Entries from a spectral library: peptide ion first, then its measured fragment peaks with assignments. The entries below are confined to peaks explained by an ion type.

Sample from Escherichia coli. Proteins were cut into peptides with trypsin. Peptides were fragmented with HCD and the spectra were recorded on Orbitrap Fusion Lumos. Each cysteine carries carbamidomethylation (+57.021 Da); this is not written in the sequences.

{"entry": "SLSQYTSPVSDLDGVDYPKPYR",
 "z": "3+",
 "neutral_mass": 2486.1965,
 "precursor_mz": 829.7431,
 "MZ": [173.129, 201.124, 216.099, 288.156, 398.205, 416.216, 435.237, 579.279, 660.385, 749.349, 762.873, 763.037, 823.449, 823.739, 824.073, 860.934, 861.435, 904.450, 904.951, 938.476, 954.973, 955.475, 1036.505, 1037.007, 1094.566, 1144.050, 1144.552, 1209.592, 1524.736],
 "abundance": [31, 23, 22, 7, 9, 9, 11, 15, 13, 7, 13, 12, 20, 14, 31, 83, 100, 49, 60, 12, 65, 95, 49, 73, 19, 18, 31, 10, 10],
 "annotation": ["a2", "b2", "internal-SQ", "b3", "b4-H2O", "b4", "y3", "b5", "y5", "b7-H2O", "y13(2+)", "y20(3+)", "y6", "precursor-H2O(3+)", "precursor-NH3(3+)", "y15(2+)", "y15(2+)+i", "y16(2+)", "y16(2+)+i", "y7", "y17(2+)", "y17(2+)+i", "y18(2+)", "y18(2+)+i", "y9", "y20(2+)", "y20(2+)+i", "y10", "y13"]}
Confidence in the match: very high, 99%

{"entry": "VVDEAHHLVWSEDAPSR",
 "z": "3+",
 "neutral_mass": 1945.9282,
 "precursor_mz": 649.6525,
 "MZ": [159.092, 171.150, 189.088, 199.145, 217.083, 359.205, 430.242, 451.232, 474.216, 500.766, 545.270, 593.806, 637.322, 643.649, 674.313, 717.351, 761.345, 788.371, 817.392, 874.906, 901.455, 924.440, 947.424, 1000.524, 1046.493, 1159.578, 1296.636],
 "abundance": [16, 49, 15, 25, 14, 16, 32, 24, 12, 34, 26, 14, 12, 16, 21, 10, 54, 14, 10, 100, 18, 22, 67, 33, 24, 12, 11],
 "annotation": ["immonium W", "a2", "internal-SE-CO", "b2", "internal-SE", "y3", "y4", "b8(2+)", "y8(2+)", "b9(2+)", "y5", "b10(2+)", "b11(2+)", "precursor-H2O(3+)", "y6", "y12(2+)", "y7", "b7", "y14(2+)", "y15(2+)", "b8", "y16(2+)", "y8", "b9", "y9", "y10", "y11"]}
Confidence in the match: very high, 99%